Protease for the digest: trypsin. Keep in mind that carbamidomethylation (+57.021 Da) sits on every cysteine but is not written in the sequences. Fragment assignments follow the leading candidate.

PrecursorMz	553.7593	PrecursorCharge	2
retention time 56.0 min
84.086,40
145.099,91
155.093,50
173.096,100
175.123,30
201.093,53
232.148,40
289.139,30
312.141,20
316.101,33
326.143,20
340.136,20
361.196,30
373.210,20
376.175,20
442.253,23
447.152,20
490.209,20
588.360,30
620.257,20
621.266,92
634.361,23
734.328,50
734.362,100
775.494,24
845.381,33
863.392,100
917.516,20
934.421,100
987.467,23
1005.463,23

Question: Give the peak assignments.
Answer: y1 at 175.123; y2 at 232.148; y3 at 361.196; y4 at 490.209; y5 at 621.266; y6 at 734.362; y7 at 863.392; y8 at 934.421; y9 at 1005.463; b2 at 173.096; y7-H2O at 845.381; y9-H2O at 987.467; a2 at 145.099; internal AE at 201.093; internal MQ[+0.9840]EG at 447.152

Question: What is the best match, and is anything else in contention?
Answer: TAAELMQ[+0.9840]EGR (0.98)

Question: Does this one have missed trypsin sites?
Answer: Zero.

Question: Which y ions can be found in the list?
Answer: y1, y2, y3, y4, y5, y6, y7, y8 and y9.